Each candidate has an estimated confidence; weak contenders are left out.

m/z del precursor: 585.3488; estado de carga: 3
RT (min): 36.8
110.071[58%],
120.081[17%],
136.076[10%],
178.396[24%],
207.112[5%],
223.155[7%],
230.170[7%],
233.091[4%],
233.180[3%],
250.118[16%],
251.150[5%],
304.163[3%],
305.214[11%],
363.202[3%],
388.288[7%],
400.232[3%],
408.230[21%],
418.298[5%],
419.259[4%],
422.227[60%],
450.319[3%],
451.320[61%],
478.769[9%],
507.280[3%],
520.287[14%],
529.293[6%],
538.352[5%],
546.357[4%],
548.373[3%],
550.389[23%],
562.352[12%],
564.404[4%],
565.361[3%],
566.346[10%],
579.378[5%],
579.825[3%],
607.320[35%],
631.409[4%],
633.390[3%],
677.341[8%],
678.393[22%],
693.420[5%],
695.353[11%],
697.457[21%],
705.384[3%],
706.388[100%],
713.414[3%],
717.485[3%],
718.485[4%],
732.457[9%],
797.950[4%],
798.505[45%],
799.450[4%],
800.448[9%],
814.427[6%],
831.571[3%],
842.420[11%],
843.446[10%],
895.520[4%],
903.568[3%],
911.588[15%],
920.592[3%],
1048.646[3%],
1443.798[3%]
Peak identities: b_4 (706.388), y_1 (451.320), b_5²⁺ (422.227), imm H (110.071), y_4 (798.505), b_3 (607.320), y_2 (550.389), a_4 (678.393), y_3 (697.457), imm F (120.081), y_5 (911.588), b_7-H2O²⁺ (520.287), cleaved tag (305.214), b_5 (843.446), b_6²⁺ (478.769), int HI-CO (223.155), b_7²⁺ (529.293), int HI (251.150), b_1 (419.259), y_6 (1048.646), y_7-H2O²⁺ (565.361)
Candidate: (+304.21)-NMGVHITFVK(+304.21)
Confidence: almost certain
Chemical formula: C68[13C]14H134N16[15N]4O19S; Calculated mass: 1753.0206 Da; Error: +2.3 ppm; Explained intensity: 67%; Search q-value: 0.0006; Protein's organism: Saccharomyces cerevisiae; Stretches of unproven order: M2-G3

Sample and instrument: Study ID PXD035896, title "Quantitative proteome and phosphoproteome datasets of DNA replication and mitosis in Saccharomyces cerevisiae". The sample originates from Saccharomyces cerevisiae. The sample: strain: W303; material: cells; genotype: wild type; medium: YEPD (yeast extract, peptone, glucose); method: TMT isobaric labelling. Protein cleavage by trypsin. Fragmented by HCD.